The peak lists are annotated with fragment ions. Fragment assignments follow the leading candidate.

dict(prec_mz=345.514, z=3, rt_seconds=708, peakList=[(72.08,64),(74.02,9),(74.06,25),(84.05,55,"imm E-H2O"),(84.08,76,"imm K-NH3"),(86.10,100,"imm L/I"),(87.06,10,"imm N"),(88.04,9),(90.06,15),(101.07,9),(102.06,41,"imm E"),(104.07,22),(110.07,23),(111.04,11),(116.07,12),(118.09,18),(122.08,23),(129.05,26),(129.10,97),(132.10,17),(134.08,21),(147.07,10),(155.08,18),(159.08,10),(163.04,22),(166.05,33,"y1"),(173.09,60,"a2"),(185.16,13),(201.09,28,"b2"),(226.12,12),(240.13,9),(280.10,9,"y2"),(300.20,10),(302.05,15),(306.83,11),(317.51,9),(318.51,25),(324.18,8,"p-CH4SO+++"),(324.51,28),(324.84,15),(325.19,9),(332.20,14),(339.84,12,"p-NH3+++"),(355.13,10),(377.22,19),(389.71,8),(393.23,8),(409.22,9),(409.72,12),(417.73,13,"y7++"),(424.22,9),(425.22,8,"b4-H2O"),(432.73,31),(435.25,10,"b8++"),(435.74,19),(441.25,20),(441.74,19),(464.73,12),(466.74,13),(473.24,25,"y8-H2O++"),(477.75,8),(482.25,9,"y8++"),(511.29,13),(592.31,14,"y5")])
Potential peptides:
#1 AENKAKINM[Oxidation] 0.95
Modifications: oxidation on M9
Elemental formula: C42H75N13O15S
Share of listed intensity explained: 38%
Cleavages seen: 5 of 8
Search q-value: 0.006
Species: Homo sapiens
Precursor neutral mass: 1033.520 Da
Order not shown by the fragments: N3-K4, A5-I7

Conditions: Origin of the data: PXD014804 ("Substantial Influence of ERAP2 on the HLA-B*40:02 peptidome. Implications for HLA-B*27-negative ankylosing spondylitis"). Organism of origin: Homo sapiens. The sample: strain: HMy2.C1R transfected with HLA-B*40:02; material: B lymphoblastoid cells; extract: HLA class I-bound peptides (W6/32 immunoaffinity, acid elution). Digestion protocol: none (no protease). MS instrument: Q Exactive | fragmentation: HCD.